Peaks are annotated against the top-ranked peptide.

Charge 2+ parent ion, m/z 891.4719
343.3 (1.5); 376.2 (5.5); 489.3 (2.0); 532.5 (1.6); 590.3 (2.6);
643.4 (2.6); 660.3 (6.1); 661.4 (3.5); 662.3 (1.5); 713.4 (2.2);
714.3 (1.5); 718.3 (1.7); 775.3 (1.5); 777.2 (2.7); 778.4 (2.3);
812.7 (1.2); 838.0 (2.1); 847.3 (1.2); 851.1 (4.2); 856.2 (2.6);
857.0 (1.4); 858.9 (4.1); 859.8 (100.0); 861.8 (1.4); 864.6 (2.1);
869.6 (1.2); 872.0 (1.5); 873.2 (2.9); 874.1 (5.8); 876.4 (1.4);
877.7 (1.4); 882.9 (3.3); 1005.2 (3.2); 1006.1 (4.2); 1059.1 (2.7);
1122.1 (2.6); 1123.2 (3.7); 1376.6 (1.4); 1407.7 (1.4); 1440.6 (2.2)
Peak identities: 376.2 y1, 660.3 y4, 775.3 y5, 1005.2 y7, 777.2 b5, 1122.1 b8
Rank 1: (tmt)-ITAM(ox)DTEDQGVK(tmt), 90%
Molecular formula: C69[13C]8H130N16[15N]2O27S | Calculated mass: 1780.9283 Da | Mass error: +0.6 ppm | Share of listed intensity explained: 11% | From protein: Ran-binding protein 3 (RANBP3, Q9H6Z4) | Location: 475-486 | Organism: Homo sapiens | Measured neutral mass: 1780.929 Da | Residues whose order the peaks leave open: I1-D5, T6-E7, Q9-V11

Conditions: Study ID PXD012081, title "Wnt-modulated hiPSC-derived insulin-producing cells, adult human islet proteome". The sample was taken from Homo sapiens. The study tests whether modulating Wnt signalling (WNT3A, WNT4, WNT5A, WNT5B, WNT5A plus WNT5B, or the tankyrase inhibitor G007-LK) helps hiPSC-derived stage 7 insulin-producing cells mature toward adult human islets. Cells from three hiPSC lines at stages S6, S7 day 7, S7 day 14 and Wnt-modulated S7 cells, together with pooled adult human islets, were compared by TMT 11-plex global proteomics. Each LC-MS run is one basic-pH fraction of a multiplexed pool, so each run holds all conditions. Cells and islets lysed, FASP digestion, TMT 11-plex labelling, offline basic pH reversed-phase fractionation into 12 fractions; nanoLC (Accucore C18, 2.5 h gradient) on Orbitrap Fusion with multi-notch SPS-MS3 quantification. Experimental condition: run type: fraction series; material: hiPSC-derived pancreatic endocrine cells and adult pancreatic islets (mixed in TMT pool); extract: basic pH reversed-phase peptide fraction. Proteins were subjected to digestion with trypsin. Mass spectrometer: Orbitrap Fusion. Fragmentation method: CID. Fragment m/z values are accurate only to about 0.5.